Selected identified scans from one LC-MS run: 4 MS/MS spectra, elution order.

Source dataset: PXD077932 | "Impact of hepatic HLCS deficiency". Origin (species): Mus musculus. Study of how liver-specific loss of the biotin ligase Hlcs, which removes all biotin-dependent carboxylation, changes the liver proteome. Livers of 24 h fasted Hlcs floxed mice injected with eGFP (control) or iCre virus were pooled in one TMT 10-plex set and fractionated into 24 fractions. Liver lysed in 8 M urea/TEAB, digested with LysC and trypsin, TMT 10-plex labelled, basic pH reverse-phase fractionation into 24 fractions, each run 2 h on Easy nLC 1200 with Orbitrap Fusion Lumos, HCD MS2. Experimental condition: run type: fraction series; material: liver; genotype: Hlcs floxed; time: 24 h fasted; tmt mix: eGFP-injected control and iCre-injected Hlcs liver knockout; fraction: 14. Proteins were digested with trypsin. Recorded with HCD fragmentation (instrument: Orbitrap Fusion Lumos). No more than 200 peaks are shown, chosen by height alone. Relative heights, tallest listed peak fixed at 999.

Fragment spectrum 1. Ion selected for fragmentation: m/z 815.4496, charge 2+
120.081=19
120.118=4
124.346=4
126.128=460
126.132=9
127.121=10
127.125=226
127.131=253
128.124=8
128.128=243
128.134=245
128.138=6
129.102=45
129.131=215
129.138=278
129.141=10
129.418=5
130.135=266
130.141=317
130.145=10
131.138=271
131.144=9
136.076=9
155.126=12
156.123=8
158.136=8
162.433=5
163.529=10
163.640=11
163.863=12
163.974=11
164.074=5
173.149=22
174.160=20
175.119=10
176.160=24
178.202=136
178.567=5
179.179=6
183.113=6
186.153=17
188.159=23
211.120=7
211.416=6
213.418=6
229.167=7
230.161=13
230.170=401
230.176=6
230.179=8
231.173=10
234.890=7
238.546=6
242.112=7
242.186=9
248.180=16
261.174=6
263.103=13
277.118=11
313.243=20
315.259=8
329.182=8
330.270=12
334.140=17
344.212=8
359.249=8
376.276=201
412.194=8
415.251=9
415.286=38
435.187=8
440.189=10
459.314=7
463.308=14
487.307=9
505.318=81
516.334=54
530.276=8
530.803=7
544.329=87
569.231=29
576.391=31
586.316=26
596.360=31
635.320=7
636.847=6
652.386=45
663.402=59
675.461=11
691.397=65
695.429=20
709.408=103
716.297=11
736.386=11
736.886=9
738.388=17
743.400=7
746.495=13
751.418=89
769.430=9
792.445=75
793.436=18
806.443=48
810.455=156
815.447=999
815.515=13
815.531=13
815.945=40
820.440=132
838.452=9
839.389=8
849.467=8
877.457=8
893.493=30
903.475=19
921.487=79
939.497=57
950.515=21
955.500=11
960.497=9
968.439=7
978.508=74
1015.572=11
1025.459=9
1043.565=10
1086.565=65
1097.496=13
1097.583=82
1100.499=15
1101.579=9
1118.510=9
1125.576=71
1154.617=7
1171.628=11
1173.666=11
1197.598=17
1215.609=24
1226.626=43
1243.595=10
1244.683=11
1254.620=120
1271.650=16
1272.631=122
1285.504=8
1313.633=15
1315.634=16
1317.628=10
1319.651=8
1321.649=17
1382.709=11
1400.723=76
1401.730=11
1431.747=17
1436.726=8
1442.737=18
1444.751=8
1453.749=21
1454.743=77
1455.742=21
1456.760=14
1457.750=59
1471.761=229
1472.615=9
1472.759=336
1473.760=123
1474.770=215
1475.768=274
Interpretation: K(tmt)GEFETGFEK(tmt)
Confidence: 0.85
Lower-ranked matches: (tmt)-KGEFETGFEK(tmt) 0.10
Modified residues: a TMT 6/10/11-plex tag on K1 and a TMT 6/10/11-plex tag on K10; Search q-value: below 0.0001; Neutral mass: 1628.885 Da
Identified fragments for the leading candidate: 376.276 = y1 | 505.318 = y2 | 652.386 = y3 | 709.408 = y4 | 810.455 = y5 | 939.497 = y6 | 1086.565 = y7 | 1215.609 = y8 | 1272.631 = y9 | 415.286 = b2 | 544.329 = b3 | 691.397 = b4 | 820.440 = b5 | 921.487 = b6 | 978.508 = b7 | 1125.576 = b8 | 1254.620 = b9 | 359.249 = y1-NH3 | 487.307 = y2-H2O | 792.445 = y5-H2O | 793.436 = y5-NH3 | 1197.598 = y8-H2O | 903.475 = b6-H2O | 960.497 = b7-H2O | 330.270 = a1 | 516.334 = a3 | 663.402 = a4 | 893.493 = a6 | 950.515 = a7 | 1097.583 = a8 | 1226.626 = a9 | 806.443 = precursor-H2O++ | 815.447 = precursor++ | 334.140 = int. GEF | 435.187 = int. FETG | 120.081 = imm. F | 230.170 = cleaved tag | 126.128 = reporter ion | 126.132 = reporter ion | 127.121 = reporter ion | 127.125 = reporter ion | 127.131 = reporter ion | 128.124 = reporter ion | 128.128 = reporter ion | 128.134 = reporter ion | 128.138 = reporter ion | 129.131 = reporter ion | 129.138 = reporter ion | 129.141 = reporter ion | 130.135 = reporter ion | 130.141 = reporter ion | 130.145 = reporter ion | 131.138 = reporter ion | 131.144 = reporter ion | 231.173 = cleaved tag 13C | 815.945 = precursor++ 13C

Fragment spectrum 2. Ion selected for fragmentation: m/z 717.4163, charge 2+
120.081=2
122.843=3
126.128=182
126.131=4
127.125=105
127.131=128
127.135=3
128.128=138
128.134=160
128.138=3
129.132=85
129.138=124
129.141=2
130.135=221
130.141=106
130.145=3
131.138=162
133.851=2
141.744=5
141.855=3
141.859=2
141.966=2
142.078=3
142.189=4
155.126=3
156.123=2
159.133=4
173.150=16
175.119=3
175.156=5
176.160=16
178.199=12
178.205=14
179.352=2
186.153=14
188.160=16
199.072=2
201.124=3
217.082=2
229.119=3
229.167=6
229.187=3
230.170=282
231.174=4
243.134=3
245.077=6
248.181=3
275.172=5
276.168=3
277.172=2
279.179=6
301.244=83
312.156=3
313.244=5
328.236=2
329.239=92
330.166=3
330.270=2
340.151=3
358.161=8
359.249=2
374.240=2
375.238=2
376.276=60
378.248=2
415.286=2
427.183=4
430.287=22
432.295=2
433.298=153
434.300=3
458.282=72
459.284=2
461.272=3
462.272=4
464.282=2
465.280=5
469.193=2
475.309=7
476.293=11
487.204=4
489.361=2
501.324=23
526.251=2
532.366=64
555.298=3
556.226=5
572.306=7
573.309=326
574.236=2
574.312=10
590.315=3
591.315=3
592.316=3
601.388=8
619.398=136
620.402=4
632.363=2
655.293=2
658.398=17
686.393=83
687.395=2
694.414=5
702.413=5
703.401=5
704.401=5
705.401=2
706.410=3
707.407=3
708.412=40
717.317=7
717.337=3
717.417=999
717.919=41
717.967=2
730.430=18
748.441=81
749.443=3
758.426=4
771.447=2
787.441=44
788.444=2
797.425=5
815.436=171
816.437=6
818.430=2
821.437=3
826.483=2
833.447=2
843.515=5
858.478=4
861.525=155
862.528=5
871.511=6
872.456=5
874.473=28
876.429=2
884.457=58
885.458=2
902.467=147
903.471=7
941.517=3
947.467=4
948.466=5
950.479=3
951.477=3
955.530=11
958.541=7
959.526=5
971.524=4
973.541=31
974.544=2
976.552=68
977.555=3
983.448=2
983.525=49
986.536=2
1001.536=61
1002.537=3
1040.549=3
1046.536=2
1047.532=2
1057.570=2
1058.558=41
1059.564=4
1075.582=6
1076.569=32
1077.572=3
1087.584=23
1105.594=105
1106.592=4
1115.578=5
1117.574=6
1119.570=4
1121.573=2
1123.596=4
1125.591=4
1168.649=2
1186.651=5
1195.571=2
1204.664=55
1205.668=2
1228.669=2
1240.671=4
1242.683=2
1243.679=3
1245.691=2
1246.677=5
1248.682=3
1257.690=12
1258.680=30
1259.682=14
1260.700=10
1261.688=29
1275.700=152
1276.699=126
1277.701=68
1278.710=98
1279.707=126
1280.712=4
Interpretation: (tmt)-VEDLESVGK(tmt)
Confidence: 0.99
Modified residues: a TMT 6/10/11-plex tag on the N-terminus and a TMT 6/10/11-plex tag on K9; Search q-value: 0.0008; Neutral mass: 1432.818 Da
Identified fragments: 376.276 = y1 | 433.298 = y2 | 532.366 = y3 | 619.398 = y4 | 748.441 = y5 | 861.525 = y6 | 976.552 = y7 | 1105.594 = y8 | 329.239 = b1 | 458.282 = b2 | 573.309 = b3 | 686.393 = b4 | 815.436 = b5 | 902.467 = b6 | 1001.536 = b7 | 1058.558 = b8 | 359.249 = y1-NH3 | 415.286 = y2-H2O | 601.388 = y4-H2O | 730.430 = y5-H2O | 843.515 = y6-H2O | 958.541 = y7-H2O | 959.526 = y7-NH3 | 1087.584 = y8-H2O | 555.298 = b3-H2O | 797.425 = b5-H2O | 884.457 = b6-H2O | 983.525 = b7-H2O | 1040.549 = b8-H2O | 301.244 = a1 | 430.287 = a2 | 658.398 = a4 | 787.441 = a5 | 874.473 = a6 | 973.541 = a7 | 708.412 = precursor-H2O++ | 717.417 = precursor++ | 199.072 = int. ES-H2O | 201.124 = int. DL-CO | 217.082 = int. ES | 229.119 = int. DL | 243.134 = int. LE | 245.077 = int. ED | 312.156 = int. LES-H2O | 330.166 = int. LES | 340.151 = int. EDL-H2O | 358.161 = int. EDL | 487.204 = int. EDLE | 230.170 = cleaved tag | 126.128 = reporter ion | 126.131 = reporter ion | 127.125 = reporter ion | 127.131 = reporter ion | 127.135 = reporter ion | 128.128 = reporter ion | 128.134 = reporter ion | 128.138 = reporter ion | 129.132 = reporter ion | 129.138 = reporter ion | 129.141 = reporter ion | 130.135 = reporter ion | 130.141 = reporter ion | 130.145 = reporter ion | 131.138 = reporter ion | 231.174 = cleaved tag 13C | 434.300 = y2 13C | 459.284 = b2 13C | 574.312 = b3 13C | 620.402 = y4 13C | 687.395 = b4 13C | 717.919 = precursor++ 13C | 749.443 = y5 13C | 788.444 = a5 13C | 816.437 = b5 13C | 862.528 = y6 13C | 885.458 = b6-H2O 13C | 903.471 = b6 13C | 974.544 = a7 13C | 977.555 = y7 13C | 1002.537 = b7 13C | 1059.564 = b8 13C | 1106.592 = y8 13C

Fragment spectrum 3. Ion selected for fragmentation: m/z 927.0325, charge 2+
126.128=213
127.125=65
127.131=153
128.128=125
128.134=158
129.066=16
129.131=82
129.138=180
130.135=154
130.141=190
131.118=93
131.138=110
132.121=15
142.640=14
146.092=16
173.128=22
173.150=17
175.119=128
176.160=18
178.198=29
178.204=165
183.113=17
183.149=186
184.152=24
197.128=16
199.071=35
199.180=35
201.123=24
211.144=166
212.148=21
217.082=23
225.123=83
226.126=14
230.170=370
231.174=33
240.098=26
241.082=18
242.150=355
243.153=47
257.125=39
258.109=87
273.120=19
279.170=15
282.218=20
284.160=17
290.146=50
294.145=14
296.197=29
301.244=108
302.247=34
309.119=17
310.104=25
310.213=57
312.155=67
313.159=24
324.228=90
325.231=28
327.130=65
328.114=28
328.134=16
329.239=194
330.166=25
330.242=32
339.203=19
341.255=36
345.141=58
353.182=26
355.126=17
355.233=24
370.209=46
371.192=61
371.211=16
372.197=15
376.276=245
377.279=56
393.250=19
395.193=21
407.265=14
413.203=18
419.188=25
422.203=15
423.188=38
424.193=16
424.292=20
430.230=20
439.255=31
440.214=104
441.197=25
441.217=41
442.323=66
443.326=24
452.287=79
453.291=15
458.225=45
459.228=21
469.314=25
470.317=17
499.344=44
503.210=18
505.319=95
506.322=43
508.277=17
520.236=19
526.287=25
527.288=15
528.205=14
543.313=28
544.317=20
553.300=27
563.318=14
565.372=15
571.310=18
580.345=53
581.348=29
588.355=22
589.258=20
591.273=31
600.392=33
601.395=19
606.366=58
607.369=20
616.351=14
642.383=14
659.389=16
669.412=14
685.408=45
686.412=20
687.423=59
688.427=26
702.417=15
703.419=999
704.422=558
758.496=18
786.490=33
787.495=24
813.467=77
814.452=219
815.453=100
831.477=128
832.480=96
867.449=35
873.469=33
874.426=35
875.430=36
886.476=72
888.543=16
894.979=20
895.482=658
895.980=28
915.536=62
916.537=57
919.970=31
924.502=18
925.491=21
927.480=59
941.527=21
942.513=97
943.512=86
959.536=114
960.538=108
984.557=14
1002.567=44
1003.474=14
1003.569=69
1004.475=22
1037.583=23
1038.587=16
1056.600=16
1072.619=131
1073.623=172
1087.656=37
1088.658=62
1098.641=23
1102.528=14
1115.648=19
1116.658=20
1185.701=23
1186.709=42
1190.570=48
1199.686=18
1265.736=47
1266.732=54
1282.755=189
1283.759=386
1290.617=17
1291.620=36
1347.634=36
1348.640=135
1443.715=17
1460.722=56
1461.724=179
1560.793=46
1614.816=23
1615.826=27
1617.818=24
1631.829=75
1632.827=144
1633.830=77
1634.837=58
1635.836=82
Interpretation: LQESLPILQQPTEK(tmt)
Confidence: 0.99
Modified residues: a TMT 6/10/11-plex tag on K14; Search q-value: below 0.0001; Neutral mass: 1852.050 Da
Identified fragments: 376.276 = y1 | 505.319 = y2 | 606.366 = y3 | 703.419 = y4 | 831.477 = y5 | 959.536 = y6 | 1072.619 = y7 | 1185.701 = y8 | 1282.755 = y9 | 242.150 = b2 | 371.192 = b3 | 458.225 = b4 | 571.310 = b5 | 588.355 = y3-H2O | 685.408 = y4-H2O | 813.467 = y5-H2O | 814.452 = y5-NH3 | 941.527 = y6-H2O | 942.513 = y6-NH3 | 1265.736 = y9-NH3 | 225.123 = b2-NH3 | 353.182 = b3-H2O | 440.214 = b4-H2O | 441.197 = b4-NH3 | 553.300 = b5-H2O | 430.230 = a4 | 543.313 = a5 | 312.155 = int. ESL-H2O | 324.228 = int. LPI | 327.130 = int. QES-H2O | 330.166 = int. ESL | 345.141 = int. QES | 355.233 = int. ILQ | 370.209 = int. LQQ | 452.287 = int. PILQ | 580.345 = int. PILQQ | 230.170 = cleaved tag | 126.128 = reporter ion | 127.125 = reporter ion | 127.131 = reporter ion | 128.128 = reporter ion | 128.134 = reporter ion | 129.131 = reporter ion | 129.138 = reporter ion | 130.135 = reporter ion | 130.141 = reporter ion | 131.138 = reporter ion | 226.126 = b2-NH3 13C | 231.174 = cleaved tag 13C | 243.153 = b2 13C | 313.159 = int. ESL-H2O 13C | 325.231 = int. LPI 13C | 328.134 = int. QES-H2O 13C | 371.211 = int. LQQ 13C | 372.197 = b3 13C | 377.279 = y1 13C | 441.217 = b4-H2O 13C | 453.291 = int. PILQ 13C | 459.228 = b4 13C | 506.322 = y2 13C | 544.317 = a5 13C | 581.348 = int. PILQQ 13C | 607.369 = y3 13C | 686.412 = y4-H2O 13C | 704.422 = y4 13C | 815.453 = y5-NH3 13C | 832.480 = y5 13C | 943.512 = y6-NH3 13C | 960.538 = y6 13C | 1073.623 = y7 13C | 1266.732 = y9-NH3 13C

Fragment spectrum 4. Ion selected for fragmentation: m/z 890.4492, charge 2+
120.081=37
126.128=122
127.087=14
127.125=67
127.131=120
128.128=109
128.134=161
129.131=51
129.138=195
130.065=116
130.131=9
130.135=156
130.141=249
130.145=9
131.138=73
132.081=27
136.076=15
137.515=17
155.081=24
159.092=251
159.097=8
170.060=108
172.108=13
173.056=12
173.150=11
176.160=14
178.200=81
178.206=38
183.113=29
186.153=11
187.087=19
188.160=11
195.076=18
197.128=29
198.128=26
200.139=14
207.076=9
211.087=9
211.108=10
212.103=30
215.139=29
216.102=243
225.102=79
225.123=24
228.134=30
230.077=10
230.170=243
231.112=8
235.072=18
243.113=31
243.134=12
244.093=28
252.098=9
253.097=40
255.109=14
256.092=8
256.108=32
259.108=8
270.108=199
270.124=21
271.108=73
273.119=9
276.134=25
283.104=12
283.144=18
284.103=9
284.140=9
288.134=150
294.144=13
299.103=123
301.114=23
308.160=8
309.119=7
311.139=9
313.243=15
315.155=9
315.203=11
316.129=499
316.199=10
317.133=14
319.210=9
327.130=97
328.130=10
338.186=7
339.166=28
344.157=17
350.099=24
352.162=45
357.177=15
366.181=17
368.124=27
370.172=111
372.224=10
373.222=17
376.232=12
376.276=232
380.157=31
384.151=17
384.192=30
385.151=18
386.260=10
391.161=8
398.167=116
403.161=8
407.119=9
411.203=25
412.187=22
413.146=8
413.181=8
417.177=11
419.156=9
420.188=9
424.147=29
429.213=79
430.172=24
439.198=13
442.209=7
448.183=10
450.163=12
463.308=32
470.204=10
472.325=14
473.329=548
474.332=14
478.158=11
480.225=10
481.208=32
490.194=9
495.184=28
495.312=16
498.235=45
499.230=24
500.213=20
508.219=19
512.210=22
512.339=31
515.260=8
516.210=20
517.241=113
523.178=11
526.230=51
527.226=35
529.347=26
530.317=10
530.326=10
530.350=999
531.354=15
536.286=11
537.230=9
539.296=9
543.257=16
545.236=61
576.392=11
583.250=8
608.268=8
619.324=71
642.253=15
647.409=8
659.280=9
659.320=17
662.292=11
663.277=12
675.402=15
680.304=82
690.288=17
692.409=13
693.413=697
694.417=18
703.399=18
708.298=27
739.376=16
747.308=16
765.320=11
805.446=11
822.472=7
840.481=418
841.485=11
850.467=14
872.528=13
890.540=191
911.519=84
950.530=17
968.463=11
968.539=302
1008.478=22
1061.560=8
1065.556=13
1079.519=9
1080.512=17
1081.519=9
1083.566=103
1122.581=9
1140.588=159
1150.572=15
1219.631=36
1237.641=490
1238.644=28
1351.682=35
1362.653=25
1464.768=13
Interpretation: WELNPGDGAFYGPK(tmt)
Confidence: 0.99
Modified residues: a TMT 6/10/11-plex tag on K14; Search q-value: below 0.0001; Neutral mass: 1778.884 Da
Identified fragments: 376.276 = y1 | 473.329 = y2 | 530.350 = y3 | 693.413 = y4 | 840.481 = y5 | 911.519 = y6 | 968.539 = y7 | 1083.566 = y8 | 1140.588 = y9 | 1237.641 = y10 | 619.324 = y10++ | 1351.682 = y11 | 1464.768 = y12 | 316.129 = b2 | 429.213 = b3 | 543.257 = b4 | 512.339 = y3-H2O | 675.402 = y4-H2O | 1065.556 = y8-H2O | 1122.581 = y9-H2O | 1219.631 = y10-H2O | 411.203 = b3-H2O | 526.230 = b4-NH3 | 680.304 = b6-NH3 | 288.134 = a2 | 515.260 = a4 | 127.087 = int. PG-CO | 155.081 = int. PG | 173.056 = int. GD | 200.139 = int. LN-CO | 212.103 = int. NP | 215.139 = int. EL-CO | 225.123 = int. EL-H2O | 228.134 = int. LN | 230.077 = int. GDG | 243.134 = int. EL | 244.093 = int. DGA | 270.108 = int. PGD | 276.134 = int. GAF | 283.144 = int. FY-CO | 301.114 = int. GDGA | 311.139 = int. FY | 327.130 = int. PGDG | 339.166 = int. ELN-H2O | 357.177 = int. ELN | 384.151 = int. NPGD | 391.161 = int. DGAF | 398.167 = int. PGDGA | 439.198 = int. GAFY | 545.236 = int. PGDGAF | 120.081 = imm. F | 136.076 = imm. Y | 159.092 = imm. W | 230.170 = cleaved tag | 126.128 = reporter ion | 127.125 = reporter ion | 127.131 = reporter ion | 128.128 = reporter ion | 128.134 = reporter ion | 129.131 = reporter ion | 129.138 = reporter ion | 130.131 = reporter ion | 130.135 = reporter ion | 130.141 = reporter ion | 130.145 = reporter ion | 131.138 = reporter ion | 317.133 = b2 13C | 474.332 = y2 13C | 531.354 = y3 13C | 694.417 = y4 13C | 841.485 = y5 13C | 1238.644 = y10 13C